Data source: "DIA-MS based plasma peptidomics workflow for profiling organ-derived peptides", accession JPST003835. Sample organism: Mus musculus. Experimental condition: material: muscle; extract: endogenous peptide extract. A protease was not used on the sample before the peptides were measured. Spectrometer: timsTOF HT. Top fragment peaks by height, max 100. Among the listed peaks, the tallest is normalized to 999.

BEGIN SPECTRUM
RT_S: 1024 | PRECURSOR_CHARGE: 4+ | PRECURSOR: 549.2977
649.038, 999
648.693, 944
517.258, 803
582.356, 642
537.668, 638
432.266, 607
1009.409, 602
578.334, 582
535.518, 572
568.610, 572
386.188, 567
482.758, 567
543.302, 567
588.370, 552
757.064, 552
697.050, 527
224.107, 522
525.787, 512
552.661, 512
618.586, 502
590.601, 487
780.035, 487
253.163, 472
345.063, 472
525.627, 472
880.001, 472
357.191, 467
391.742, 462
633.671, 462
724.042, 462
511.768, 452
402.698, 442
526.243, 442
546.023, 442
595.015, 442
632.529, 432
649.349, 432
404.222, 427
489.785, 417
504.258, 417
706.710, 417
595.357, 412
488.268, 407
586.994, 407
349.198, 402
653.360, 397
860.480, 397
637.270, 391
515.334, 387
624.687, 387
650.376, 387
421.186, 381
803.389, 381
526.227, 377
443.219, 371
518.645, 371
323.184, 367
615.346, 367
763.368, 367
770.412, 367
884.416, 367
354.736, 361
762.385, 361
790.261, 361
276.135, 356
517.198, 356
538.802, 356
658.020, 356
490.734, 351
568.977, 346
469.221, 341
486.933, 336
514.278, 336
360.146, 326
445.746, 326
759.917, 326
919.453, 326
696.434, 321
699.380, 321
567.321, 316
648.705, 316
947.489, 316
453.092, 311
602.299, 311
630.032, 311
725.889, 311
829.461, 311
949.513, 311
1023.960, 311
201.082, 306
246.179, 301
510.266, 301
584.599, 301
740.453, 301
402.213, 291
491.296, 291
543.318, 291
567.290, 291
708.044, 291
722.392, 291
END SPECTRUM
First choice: SYGQLKSGGQLKSGGPAFGQVK
Match confidence: 60%
Could also be: -
Neutral mass: 2193.162 Da
What each peak is: 246.18 (y2); 402.21 (b8-18(2+)); 402.70 (b8-17(2+)); 578.33 (y5); 586.99 (y18(3+)); 615.35 (b12-18(2+)); 648.69 (y20(3+)); 803.39 (b8-18); 880.00 (y18(2+)); 947.49 (y10)